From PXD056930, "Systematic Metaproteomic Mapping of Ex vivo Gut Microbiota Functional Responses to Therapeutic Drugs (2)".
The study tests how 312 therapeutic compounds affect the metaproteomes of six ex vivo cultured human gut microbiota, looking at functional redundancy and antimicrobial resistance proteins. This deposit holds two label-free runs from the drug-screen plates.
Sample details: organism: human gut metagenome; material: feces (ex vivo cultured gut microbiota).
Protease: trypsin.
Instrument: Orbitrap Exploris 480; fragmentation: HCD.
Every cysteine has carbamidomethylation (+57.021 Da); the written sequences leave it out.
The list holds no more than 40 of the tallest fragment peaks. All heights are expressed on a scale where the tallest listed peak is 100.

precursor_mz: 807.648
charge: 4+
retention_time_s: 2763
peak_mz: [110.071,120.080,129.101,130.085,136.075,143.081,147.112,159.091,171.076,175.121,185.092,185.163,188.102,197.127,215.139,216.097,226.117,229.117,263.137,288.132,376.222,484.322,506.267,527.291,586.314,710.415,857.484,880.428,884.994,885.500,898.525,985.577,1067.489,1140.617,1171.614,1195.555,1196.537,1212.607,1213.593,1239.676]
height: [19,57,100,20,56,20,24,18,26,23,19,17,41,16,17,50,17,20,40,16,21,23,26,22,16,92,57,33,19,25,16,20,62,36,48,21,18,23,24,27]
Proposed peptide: NTTTGDTLCDENHPIILESMKFPEPVIR
Confidence in the match: high, 90%
Molecular formula: C139H223N37O47S2
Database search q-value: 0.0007
Precursor neutral mass: 3226.563 Da
Order taken from the database: N1-T2, T3-L8, C9-H13, P14-M20, P23-E24, P25-I27
Ion assignments: y1+ +R at 175.121; y4+ +PVI at 484.322; y6+ +PE at 710.415; y7+ +F at 857.484; y8+ +K at 985.577; y15++ at 884.994; y20++ at 1212.607; b2+ +NT at 216.097; a2+ at 188.102; imm. H at 110.071; imm. F at 120.080; y15++ iso1 at 885.500